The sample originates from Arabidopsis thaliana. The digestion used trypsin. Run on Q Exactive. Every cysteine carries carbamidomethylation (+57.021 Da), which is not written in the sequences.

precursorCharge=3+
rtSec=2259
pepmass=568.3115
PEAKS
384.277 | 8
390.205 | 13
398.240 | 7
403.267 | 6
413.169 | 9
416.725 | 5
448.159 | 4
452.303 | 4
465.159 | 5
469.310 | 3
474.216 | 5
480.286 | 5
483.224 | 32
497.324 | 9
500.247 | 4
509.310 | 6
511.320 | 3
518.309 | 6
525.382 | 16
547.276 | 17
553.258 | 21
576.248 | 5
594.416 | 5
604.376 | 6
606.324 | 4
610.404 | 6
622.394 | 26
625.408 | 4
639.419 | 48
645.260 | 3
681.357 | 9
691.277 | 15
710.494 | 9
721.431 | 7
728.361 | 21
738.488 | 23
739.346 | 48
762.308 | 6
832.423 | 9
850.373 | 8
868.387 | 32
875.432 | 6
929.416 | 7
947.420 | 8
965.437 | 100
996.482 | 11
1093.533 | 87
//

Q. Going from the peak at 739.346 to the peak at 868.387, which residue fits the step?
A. The observed gap, 129.041, agrees with the residue mass of glutamate (E), 129.043.

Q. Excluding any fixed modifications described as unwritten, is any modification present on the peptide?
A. None.

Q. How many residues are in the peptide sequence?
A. Residues: 15.

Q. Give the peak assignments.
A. 390.205 = y4, 398.240 = int GIIN, 474.216 = y8-18(2+), 483.224 = y8(2+), 525.382 = b5, 553.258 = y5, 576.248 = int PEWY, 622.394 = b6-17, 639.419 = b6, 691.277 = int PEWYD, 710.494 = a7, 738.488 = b7, 739.346 = y6, 762.308 = int PEWYDA, 850.373 = y7-18, 868.387 = y7, 947.420 = y8-18, 965.437 = y8

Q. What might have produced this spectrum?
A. KIGIINVPEWYDAGK (prob. 0.99)

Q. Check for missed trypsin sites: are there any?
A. 1 skipped, after K1.

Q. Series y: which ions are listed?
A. y4, y5, y6, y7 and y8.